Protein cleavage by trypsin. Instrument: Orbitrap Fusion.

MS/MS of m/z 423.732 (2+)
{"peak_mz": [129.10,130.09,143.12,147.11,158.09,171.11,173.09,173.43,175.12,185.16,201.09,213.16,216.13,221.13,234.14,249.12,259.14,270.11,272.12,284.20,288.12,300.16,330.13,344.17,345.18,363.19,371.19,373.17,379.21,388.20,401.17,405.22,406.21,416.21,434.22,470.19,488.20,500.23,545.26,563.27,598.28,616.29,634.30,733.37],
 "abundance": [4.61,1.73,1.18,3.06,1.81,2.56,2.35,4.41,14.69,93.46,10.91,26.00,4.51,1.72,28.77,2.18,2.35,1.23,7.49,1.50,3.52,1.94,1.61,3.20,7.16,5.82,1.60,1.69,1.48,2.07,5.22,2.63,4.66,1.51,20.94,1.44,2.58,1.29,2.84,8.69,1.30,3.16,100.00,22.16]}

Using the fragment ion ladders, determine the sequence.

The neutral mass is 845.449 Da for the 2+ precursor at m/z 423.732.

Reading the y ions from the C-terminus, with water plus a proton (19.018) as the start:
y1 147.11: +128.09 = K
y2 234.14: +87.03 = S
y3 363.19: +129.05 = E
y4 434.22: +71.03 = A
y5 563.27: +129.05 = E
y6 634.30: +71.03 = A
y7 733.37: +99.07 = V
From the last y ion up to MH+: 113.09 = L/I

Stepping through the b ions from the N-terminus, beginning from a proton (1.007):
b2 213.16: +212.15 = a gap that could be L/I + V
b3 284.20: +71.04 = A

The peptide that matches is IVAEAESK, with a calculated mass of 845.449 Da. Caveat: nothing in these steps tells L from I.

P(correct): 0.99
Explained peaks: 147.11: y1, 234.14: y2, 363.19: y3, 434.22: y4, 563.27: y5, 634.30: y6, 733.37: y7, 213.16: b2, 284.20: b3, 129.10: y1-H2O, 130.09: y1-NH3, 216.13: y2-H2O, 345.18: y3-H2O, 416.21: y4-H2O, 545.26: y5-H2O, 616.29: y6-H2O, 185.16: a2, 143.12: internal VA-CO, 171.11: internal VA, 173.09: internal AE-CO, 201.09: internal AE, 270.11: internal AES-H2O, 272.12: internal AEA, 288.12: internal AES, 300.16: internal VAE, 330.13: internal EAE, 371.19: internal VAEA, 401.17: internal AEAE